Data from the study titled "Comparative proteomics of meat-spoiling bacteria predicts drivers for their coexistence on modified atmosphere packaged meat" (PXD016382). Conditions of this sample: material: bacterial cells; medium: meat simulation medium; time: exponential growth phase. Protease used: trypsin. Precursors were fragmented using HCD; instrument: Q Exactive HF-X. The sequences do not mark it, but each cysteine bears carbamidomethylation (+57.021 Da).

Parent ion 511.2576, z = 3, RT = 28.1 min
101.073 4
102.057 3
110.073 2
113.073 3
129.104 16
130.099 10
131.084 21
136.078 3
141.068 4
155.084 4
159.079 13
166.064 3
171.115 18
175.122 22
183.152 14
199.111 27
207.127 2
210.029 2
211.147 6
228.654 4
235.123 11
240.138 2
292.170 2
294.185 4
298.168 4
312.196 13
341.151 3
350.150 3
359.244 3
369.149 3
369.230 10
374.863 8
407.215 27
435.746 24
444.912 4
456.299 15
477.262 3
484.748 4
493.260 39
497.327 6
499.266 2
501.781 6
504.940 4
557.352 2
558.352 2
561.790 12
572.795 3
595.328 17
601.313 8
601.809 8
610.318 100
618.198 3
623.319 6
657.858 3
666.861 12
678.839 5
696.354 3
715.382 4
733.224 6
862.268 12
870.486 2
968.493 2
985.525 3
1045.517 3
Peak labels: y(1) +R = 175.122, y(3) +PP = 369.230, y(5) +PE = 595.328, y(5)^2 = 298.168, y(9)^2 = 572.795, y(10)^2 +T = 623.319, b(2) +GT = 159.079, y(8)-H2O^2 = 499.266, y(11)-NH3^2 = 678.839, b(2)-H2O = 141.068, a(2) = 131.084, immonium Q = 101.073, immonium E = 102.057, immonium Y = 136.078
Matches:
1) GTQTEEYKPEPPR [firm, 99%]
PTMs: none
Calculated mass: 1530.7314 Da
Cleavages seen: 6 of 12
Taxon: Brochothrix thermosphacta
Neutral mass: 1530.751 Da
Order not shown by the fragments: G1-T2, E5-K8, P9-E10